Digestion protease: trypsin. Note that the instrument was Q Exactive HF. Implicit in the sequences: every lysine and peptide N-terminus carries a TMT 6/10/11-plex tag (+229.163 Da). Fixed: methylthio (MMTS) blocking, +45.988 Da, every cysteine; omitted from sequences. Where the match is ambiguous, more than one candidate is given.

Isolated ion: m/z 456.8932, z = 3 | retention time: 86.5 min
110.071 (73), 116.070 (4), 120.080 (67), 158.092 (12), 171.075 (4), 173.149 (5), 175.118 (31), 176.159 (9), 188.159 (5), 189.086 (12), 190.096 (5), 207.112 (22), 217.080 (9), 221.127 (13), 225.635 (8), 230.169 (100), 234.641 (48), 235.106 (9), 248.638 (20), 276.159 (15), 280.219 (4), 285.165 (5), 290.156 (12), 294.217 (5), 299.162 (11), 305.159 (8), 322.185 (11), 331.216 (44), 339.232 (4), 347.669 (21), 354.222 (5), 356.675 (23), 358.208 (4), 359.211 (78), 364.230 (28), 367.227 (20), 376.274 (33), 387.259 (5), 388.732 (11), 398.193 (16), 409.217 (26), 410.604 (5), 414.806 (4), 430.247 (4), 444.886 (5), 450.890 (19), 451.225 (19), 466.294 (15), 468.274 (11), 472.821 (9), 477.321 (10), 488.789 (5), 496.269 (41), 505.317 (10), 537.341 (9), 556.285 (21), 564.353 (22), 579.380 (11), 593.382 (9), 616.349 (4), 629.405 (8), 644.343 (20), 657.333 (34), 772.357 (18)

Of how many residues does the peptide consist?
It has 9 residues.

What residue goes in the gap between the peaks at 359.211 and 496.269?
The residue mass of histidine (H) is 137.059, which matches the gap of 137.058.

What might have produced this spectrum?
EHTDTFSFR (99%)

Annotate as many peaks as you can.
175.118: y1+ +R; 322.185: y2+ +F; 409.217: y3+ +S; 556.285: y4+ +F; 657.333: y5+ +T; 772.357: y6+ +D; 359.211: b1+ +E; 496.269: b2+ +H; 248.638: b2++; 299.162: b3++ +T; 356.675: b4++ +D; 158.092: y1-NH3+; 305.159: y2-NH3+; 290.156: b3-H2O++; 347.669: b4-H2O++; 398.193: b5-H2O++; 331.216: a1+; 468.274: a2+; 450.890: prec-H2O+++; 189.086: internal-TD-CO; 207.112: internal-FS-CO; 217.080: internal-TD; 235.106: internal-FS; 110.071: Imm-H; 120.080: Imm-F; 230.169: whole tag; 451.225: prec-H2O+++ iso1

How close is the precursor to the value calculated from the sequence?
Referenced to the computed m/z of 456.8964, the error is -6.9 ppm.